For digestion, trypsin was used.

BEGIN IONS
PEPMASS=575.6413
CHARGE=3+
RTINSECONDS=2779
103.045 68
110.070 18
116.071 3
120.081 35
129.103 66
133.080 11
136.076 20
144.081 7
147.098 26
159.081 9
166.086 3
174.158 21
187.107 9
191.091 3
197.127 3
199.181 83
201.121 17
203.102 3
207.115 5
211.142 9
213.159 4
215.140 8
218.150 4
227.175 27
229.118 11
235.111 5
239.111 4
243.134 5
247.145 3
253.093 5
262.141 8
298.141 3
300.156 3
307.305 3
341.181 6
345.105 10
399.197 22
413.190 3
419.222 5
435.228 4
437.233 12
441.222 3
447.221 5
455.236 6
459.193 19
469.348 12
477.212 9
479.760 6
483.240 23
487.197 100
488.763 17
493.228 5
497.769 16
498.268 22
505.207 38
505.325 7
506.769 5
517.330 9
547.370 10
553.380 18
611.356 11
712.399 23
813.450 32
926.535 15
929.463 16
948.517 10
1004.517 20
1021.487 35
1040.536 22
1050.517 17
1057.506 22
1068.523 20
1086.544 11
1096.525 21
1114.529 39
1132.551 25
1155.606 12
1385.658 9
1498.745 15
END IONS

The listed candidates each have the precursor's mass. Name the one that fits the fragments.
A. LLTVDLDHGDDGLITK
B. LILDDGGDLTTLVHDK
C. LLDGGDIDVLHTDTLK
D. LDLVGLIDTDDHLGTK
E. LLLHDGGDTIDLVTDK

Option B, LILDDGGDLTTLVHDK. How many b and y ions does each candidate match? 2 for A, 11 for B, 3 for C, 2 for D and 4 for E.

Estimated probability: 99%
Annotation:
262.141: y2
399.197: y3
498.268: y4
611.356: y5
712.399: y6
813.450: y7
926.535: y8
1155.606: y11
1385.658: y13
1498.745: y14
227.175: b2
129.103: y1-H2O
199.181: a2
345.105: internal DDGG
110.070: H immonium